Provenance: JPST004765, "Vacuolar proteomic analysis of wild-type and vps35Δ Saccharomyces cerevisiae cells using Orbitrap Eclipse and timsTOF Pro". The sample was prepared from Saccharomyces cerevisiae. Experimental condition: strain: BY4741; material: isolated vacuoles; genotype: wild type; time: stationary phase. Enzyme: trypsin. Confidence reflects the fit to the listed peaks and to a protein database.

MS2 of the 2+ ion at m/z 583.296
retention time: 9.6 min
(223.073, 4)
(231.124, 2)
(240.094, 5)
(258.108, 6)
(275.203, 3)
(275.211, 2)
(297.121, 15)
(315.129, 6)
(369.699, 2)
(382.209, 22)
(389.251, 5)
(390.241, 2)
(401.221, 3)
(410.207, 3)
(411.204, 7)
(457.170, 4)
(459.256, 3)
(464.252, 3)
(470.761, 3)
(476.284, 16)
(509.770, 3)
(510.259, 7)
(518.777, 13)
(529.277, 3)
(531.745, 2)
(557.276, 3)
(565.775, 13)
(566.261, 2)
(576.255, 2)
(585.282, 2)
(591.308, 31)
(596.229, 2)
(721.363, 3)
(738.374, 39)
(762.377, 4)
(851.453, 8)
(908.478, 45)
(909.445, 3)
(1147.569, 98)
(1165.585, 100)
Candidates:
#1 EQGLFDSNKK [99%]
Mods: none
Chemical formula: C50H80N14O18
Calculated mass: 1164.5775 Da
Intensity explained: 63%
Bond coverage: 8 of 9
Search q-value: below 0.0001
Protein: Protein FMP16, mitochondrial (FMP16, Q12497)
Species: Saccharomyces cerevisiae
Precursor neutral mass: 1164.577 Da
Fragment annotation:
(223.073, 4) (none)
(231.124, 2) (none)
(240.094, 5) (b(2)-H2O)
(258.108, 6) (b(2))
(275.203, 3) (none)
(275.211, 2) (y(2))
(297.121, 15) (b(3)-H2O)
(315.129, 6) (b(3))
(369.699, 2) (y(6)++)
(382.209, 22) (none)
(389.251, 5) (y(3))
(390.241, 2) (none)
(401.221, 3) (none)
(410.207, 3) (b(4)-H2O)
(411.204, 7) (none)
(457.170, 4) (none)
(459.256, 3) (y(4)-NH3)
(464.252, 3) (none)
(470.761, 3) (none)
(476.284, 16) (y(4))
(509.770, 3) (y(9)-H2O++)
(510.259, 7) (y(9)-NH3++)
(518.777, 13) (y(9)++)
(529.277, 3) (none)
(531.745, 2) (none)
(557.276, 3) (b(5)-H2O)
(565.775, 13) (none)
(566.261, 2) (none)
(576.255, 2) (none)
(585.282, 2) (none)
(591.308, 31) (y(5))
(596.229, 2) (none)
(721.363, 3) (y(6)-NH3)
(738.374, 39) (y(6))
(762.377, 4) (none)
(851.453, 8) (y(7))
(908.478, 45) (y(8))
(909.445, 3) (none)
(1147.569, 98) (none)
(1165.585, 100) (parent)